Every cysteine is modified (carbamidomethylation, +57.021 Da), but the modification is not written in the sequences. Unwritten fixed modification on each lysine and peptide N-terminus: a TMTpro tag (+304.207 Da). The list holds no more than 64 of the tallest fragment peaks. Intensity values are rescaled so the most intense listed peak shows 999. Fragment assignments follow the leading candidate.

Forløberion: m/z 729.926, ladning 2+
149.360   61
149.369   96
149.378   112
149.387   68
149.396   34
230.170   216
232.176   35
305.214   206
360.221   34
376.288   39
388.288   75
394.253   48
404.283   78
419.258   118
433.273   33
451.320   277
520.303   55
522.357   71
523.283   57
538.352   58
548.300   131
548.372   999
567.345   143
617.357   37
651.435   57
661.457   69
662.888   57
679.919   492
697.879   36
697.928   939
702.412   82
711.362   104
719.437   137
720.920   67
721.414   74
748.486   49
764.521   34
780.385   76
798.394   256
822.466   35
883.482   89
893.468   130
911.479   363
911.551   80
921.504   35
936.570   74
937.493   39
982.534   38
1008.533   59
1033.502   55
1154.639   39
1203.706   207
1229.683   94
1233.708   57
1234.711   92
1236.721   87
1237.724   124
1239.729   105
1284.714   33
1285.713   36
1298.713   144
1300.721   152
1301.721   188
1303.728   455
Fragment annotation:
451.320 → y1
548.372 → y2
661.457 → y3
748.486 → y4
911.551 → y5
419.258 → b1
548.300 → b2
711.362 → b3
798.394 → b4
911.479 → b5
1008.533 → b6
780.385 → b4-H2O
893.468 → b5-H2O
520.303 → a2
883.482 → a5
720.920 → precursor-H2O++
721.414 → precursor-NH3++
305.214 → tag ion
Candidate: NEYSIPK
Match probability: 99%
Alternative assignments: n/a
Modifications: only the fixed ones
Formula: C54[13C]14H109N11[15N]4O19
Monoisotopic mass: 1457.8375 Da
Intensity explained: 38%
Cleavages seen: 6 of 6
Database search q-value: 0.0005
From protein: Serine/threonine-protein kinase PLK1 (PLK1, P53350)
Residues: 266-272
Species: Homo sapiens
Precursor neutral mass: 1457.837 Da

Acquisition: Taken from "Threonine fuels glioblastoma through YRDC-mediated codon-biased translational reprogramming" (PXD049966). Source species: Homo sapiens. For digestion, trypsin was used. Data were collected with HCD fragmentation on Orbitrap Fusion Lumos.